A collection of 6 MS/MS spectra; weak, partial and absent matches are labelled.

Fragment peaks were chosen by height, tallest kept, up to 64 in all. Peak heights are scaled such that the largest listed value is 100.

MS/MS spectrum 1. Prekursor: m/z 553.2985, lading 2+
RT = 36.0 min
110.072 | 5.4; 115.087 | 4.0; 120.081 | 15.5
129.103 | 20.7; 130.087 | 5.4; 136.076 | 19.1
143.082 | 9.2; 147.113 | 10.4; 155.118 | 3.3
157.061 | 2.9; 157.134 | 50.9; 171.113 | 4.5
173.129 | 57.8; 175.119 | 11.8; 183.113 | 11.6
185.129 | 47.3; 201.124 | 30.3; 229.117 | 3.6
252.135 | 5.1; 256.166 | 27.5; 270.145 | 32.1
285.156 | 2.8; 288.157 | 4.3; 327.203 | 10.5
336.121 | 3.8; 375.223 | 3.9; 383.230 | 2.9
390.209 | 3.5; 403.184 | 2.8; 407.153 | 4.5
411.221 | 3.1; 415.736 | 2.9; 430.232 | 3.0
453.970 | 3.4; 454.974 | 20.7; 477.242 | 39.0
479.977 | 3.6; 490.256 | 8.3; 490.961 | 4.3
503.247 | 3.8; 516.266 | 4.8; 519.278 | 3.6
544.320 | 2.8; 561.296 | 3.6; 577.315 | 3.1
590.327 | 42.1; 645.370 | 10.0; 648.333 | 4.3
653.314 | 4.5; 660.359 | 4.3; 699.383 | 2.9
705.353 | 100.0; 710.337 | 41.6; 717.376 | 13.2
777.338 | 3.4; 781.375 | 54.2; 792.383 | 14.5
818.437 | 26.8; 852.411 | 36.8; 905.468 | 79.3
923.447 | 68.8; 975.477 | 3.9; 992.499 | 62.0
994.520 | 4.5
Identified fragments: 705.35 is y6+, 905.47 is y8+, 992.50 is y9+, 173.13 is a2+, 590.33 is y5+, 477.24 is y4+, 270.15 is b3-H2O+, 201.12 is b2+, 818.44 is y7+, 175.12 is y1+, 183.11 is b2-H2O+, 516.27 is b5+, 288.16 is b3+, 975.48 is y9-NH3+, 229.12 is int(ID), 390.21 is y3+, 383.23 is b4-H2O+, 403.18 is int(SSID)
Top hit: ISSIDISQSR
Estimated confidence: 0.99
Precursor mass error: +4.5 ppm
Share of listed intensity explained: 47%
Source protein: Proline-rich protein 11 (PRR11, Q96HE9)

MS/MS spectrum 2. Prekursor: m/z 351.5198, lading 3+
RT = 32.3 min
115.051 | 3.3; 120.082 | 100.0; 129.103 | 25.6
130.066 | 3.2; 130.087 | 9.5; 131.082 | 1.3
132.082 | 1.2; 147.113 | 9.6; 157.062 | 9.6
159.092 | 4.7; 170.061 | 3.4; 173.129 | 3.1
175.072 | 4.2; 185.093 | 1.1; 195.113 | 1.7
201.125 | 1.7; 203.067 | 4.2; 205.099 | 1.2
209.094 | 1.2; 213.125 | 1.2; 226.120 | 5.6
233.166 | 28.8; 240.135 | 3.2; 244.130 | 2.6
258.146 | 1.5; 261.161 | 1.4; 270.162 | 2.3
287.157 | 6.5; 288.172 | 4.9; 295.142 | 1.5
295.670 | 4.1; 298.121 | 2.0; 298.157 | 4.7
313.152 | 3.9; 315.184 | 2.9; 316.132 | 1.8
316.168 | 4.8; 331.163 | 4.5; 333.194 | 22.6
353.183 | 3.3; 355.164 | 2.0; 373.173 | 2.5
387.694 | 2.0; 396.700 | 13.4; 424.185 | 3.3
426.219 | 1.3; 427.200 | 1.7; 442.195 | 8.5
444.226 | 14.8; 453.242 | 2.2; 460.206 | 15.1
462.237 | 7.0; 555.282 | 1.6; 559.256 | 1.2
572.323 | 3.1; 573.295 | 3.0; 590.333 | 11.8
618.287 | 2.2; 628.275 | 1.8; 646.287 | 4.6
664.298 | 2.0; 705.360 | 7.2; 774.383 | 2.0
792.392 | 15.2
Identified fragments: 120.08 is F immonium, 233.17 is a2+, 129.10 is y1-H2O+, 333.19 is y2+, 792.39 is y6+, 460.21 is int(SDKE), 444.23 is y3-H2O+, 396.70 is y6++, 590.33 is y4+, 147.11 is y1+, 130.09 is y1-NH3+, 705.36 is y5+, 462.24 is y3+, 287.16 is b5-H2O++, 316.17 is y2-NH3+, 159.09 is W immonium, 331.16 is int(SDK), 203.07 is int(SD), 175.07 is int(SD-CO), 295.67 is y4++, 313.15 is int(SDK-H2O), 353.18 is y5++, 240.14 is int(KE-H2O), 572.32 is y4-H2O+, 173.13 is int(IS-CO), 315.18 is y2-H2O+, 244.13 is int(DK), 373.17 is int(DKE), 453.24 is y7++, 387.69 is y6-H2O++, 355.16 is int(DKE-H2O), 774.38 is y6-H2O+, 298.12 is int(EW-H2O), 316.13 is int(EW), 201.13 is int(IS), 258.15 is int(KE), 261.16 is b2+, 559.26 is int(DKEW)
Top hit: FISDKEWK
Estimated confidence: 0.99
Precursor mass error: +3.5 ppm
Share of listed intensity explained: 82%
Source protein: Thioredoxin-related transmembrane protein 1 (TMX1, Q9H3N1)

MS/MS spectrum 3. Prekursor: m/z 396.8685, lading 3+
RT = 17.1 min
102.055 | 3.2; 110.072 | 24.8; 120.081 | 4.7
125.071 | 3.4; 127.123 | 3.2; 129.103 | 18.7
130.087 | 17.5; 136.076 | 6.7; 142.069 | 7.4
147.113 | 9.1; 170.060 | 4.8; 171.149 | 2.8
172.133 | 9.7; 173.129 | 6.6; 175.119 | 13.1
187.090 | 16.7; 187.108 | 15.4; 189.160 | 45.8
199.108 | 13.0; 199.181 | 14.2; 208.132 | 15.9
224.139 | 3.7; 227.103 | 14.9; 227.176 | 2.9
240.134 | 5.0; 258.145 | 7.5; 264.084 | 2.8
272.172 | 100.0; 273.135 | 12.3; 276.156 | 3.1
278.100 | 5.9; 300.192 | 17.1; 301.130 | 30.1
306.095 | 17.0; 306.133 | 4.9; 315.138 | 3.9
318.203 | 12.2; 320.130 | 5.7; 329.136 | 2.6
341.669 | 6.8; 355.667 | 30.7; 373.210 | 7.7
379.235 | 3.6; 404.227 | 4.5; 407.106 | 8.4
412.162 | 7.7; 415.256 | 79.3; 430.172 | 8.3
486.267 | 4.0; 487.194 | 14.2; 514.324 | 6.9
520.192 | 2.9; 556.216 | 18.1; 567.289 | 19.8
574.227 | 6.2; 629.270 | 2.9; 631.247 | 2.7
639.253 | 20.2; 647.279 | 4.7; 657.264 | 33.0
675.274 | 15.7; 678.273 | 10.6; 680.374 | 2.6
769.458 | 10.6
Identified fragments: 272.17 is y2+, 175.12 is y1+, 102.06 is a1+
Top hit: Q(+0.98)IRDTSGGTPR
Estimated confidence: 0.35
Other contenders: QIRDTSGGTPR isolated at M+1, probability 0.10; something else, probability 0.55

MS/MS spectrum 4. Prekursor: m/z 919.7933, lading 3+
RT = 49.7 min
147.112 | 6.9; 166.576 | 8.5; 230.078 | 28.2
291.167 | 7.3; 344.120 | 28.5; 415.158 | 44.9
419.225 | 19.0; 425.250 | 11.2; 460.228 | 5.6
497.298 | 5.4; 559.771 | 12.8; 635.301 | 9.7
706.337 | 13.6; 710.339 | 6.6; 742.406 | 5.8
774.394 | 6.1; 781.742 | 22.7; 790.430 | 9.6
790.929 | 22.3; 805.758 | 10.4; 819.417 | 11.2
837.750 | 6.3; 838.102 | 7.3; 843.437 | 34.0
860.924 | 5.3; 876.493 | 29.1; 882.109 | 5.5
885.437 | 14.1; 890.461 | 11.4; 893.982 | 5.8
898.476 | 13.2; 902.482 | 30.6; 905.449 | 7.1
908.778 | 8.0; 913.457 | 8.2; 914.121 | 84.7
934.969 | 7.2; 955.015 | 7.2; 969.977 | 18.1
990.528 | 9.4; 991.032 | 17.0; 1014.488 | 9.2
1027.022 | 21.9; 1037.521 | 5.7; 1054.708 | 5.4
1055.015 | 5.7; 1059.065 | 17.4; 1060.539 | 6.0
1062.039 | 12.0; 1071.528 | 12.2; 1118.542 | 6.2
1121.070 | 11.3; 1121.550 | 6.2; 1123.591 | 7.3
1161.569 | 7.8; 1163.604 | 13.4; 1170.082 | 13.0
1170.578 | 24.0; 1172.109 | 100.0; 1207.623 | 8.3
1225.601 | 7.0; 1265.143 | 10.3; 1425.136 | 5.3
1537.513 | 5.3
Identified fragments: 1172.11 is y22++, 914.12 is parent-NH3+++, 415.16 is b4+, 843.44 is y24+++, 344.12 is b3+, 230.08 is b2+, 1170.58 is b22++ M+1, 419.23 is y4+, 969.98 is b18++, 1059.07 is y20++, 991.03 is y19++ M+1, 706.34 is y7+, 1163.60 is y22-NH3++, 898.48 is y17++, 1170.08 is b22++, 559.77 is b10++, 1062.04 is b20++, 890.46 is y9+, 819.42 is y8+, 635.30 is y6+, 990.53 is y19++, 1207.62 is y23++, 1161.57 is b22-NH3++, 1123.59 is y21++, 291.17 is y3+, 955.02 is y18++, 1225.60 is y12+, 147.11 is y1+, 710.34 is b13++, 1121.55 is y11-NH3+, 1118.54 is b10+, 1037.52 is y10+, 860.92 is b16++
Top hit: NDNAPEHALRPGFLSTFALATDQGSK
Estimated confidence: 0.99
Precursor mass error: +2.3 ppm
Share of listed intensity explained: 65%
Source protein: Ragulator complex protein LAMTOR3 (LAMTOR3, Q9UHA4)

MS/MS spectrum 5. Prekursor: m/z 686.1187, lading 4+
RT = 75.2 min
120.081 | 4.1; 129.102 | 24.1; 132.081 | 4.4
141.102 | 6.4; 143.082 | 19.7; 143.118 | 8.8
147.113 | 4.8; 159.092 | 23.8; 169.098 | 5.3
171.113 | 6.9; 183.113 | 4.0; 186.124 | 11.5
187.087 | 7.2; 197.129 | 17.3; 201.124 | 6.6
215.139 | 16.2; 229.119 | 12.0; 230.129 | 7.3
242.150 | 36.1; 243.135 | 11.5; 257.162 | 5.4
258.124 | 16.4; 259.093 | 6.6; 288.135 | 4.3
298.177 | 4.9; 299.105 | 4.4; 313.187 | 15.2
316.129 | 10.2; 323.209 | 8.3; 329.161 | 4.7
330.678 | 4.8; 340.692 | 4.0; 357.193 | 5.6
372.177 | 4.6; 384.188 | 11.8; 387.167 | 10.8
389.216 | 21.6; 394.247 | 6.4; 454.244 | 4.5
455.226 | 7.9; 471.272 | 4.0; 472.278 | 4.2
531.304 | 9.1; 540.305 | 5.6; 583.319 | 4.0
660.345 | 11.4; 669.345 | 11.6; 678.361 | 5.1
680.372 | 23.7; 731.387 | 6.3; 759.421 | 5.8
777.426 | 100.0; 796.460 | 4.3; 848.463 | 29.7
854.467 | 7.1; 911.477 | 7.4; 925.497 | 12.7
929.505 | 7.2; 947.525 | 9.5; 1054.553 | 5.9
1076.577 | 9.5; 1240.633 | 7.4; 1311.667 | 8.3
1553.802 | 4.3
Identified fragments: 777.43 is y7+, 242.15 is b3+, 848.46 is y8+, 159.09 is W immonium, 680.37 is y6+, 389.22 is y7++, 143.08 is b2+, 258.12 is int(AW), 215.14 is int(IE-CO), 313.19 is b4+, 229.12 is y2-H2O+, 384.19 is y3+, 669.35 is int(PLSIEE), 243.14 is int(IE), 186.12 is int(GK), 660.35 is int(PPKAHE), 387.17 is int(AWE), 316.13 is int(WE), 947.53 is y9+, 1076.58 is y10+, 531.30 is int(PPKAH), 143.12 is int(AV-CO), 323.21 is int(PPK), 455.23 is y4+, 230.13 is int(AW-CO), 929.51 is y17++, 171.11 is int(AV), 201.12 is int(LS), 259.09 is int(EE), 394.25 is int(APPK), 141.10 is int(AP-CO), 759.42 is y7-H2O+, 357.19 is int(VAW), 540.31 is int(PLSIE), 257.16 is int(AGK), 169.10 is int(AP), 298.18 is int(PLS), 372.18 is int(IEE), 288.14 is int(WE-CO), 583.32 is y5+, 183.11 is int(LS-H2O), 340.69 is y6++
Top hit: AAVAWEAGKPLSIEEIEVAPPKAHEV
Estimated confidence: 0.90
Precursor mass error: +0.8 ppm
Share of listed intensity explained: 78%
Source protein: Alcohol dehydrogenase class-3 (ADH5, P11766)

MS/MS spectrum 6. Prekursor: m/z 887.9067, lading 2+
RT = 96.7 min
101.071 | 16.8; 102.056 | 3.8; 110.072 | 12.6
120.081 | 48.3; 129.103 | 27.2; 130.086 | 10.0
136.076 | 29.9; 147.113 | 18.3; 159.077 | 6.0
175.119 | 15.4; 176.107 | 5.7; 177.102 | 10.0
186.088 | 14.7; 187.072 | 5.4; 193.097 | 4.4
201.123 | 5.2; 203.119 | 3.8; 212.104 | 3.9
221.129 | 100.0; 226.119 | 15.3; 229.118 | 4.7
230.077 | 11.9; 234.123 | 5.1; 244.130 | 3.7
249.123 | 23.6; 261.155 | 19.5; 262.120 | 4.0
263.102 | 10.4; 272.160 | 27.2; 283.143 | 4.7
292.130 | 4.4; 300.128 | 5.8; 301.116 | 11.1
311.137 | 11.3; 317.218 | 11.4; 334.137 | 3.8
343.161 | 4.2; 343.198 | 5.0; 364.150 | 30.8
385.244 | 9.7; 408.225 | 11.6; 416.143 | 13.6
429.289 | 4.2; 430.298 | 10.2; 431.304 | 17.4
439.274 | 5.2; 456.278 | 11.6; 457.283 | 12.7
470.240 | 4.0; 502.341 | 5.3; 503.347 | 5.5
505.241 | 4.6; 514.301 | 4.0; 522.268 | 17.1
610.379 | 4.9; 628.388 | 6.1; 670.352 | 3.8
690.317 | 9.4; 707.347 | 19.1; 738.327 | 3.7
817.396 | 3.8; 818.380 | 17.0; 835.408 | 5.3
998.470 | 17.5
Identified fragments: 221.13 is a2+, 120.08 is F immonium, 364.15 is b3+, 136.08 is Y immonium, 129.10 is y1-H2O+, 249.12 is b2+, 261.16 is y2+, 707.35 is y6+, 147.11 is y1+, 998.47 is y8+, 522.27 is y4+, 818.38 is y7-NH3+, 101.07 is Q immonium, 186.09 is int(AN), 416.14 is int(DAND), 230.08 is int(ND), 408.23 is y3+, 301.12 is int(DAN), 263.10 is int(FD), 130.09 is y1-NH3+, 690.32 is y6-NH3+, 159.08 is int(DA-CO), 300.13 is int(GQN), 187.07 is int(DA), 835.41 is y7+, 201.12 is int(DL-CO), 234.12 is int(NF-CO), 229.12 is int(DL), 505.24 is y4-NH3+, 292.13 is int(YQ), 343.16 is int(NDL), 262.12 is int(NF), 244.13 is y2-NH3+
Top hit: TFDANDLYQGQNFNK
Estimated confidence: 0.99
Precursor mass error: +1.7 ppm
Share of listed intensity explained: 68%
Source protein: Rho guanine nucleotide exchange factor 7 (ARHGEF7, Q14155)

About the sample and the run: Organism of origin: Homo sapiens. Fragmentation was carried out by HCD.